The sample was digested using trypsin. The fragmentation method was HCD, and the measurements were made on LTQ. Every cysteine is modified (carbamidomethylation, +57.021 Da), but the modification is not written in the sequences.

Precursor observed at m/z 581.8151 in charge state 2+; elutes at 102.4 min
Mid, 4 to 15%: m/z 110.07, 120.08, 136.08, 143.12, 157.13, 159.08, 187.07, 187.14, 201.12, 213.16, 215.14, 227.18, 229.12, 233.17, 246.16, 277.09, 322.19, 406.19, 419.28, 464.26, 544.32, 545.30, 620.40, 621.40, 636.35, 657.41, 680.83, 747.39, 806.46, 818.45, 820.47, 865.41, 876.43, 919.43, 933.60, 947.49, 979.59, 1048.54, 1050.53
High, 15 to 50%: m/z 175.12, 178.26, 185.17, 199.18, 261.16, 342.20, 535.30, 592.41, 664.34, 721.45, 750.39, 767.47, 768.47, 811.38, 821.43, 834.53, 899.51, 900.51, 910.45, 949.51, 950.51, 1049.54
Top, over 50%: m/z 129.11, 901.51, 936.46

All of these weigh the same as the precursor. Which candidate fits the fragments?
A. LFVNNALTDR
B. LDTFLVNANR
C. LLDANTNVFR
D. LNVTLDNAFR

LLDANTNVFR, option C.

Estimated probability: 0.99
Peak identities: 175.12 (y1); 322.19 (y2); 535.30 (y4); 636.35 (y5); 750.39 (y6); 821.43 (y7); 936.46 (y8); 1049.54 (y9); 227.18 (b2); 342.20 (b3); 919.43 (y8-NH3); 199.18 (a2); 120.08 (imm(F))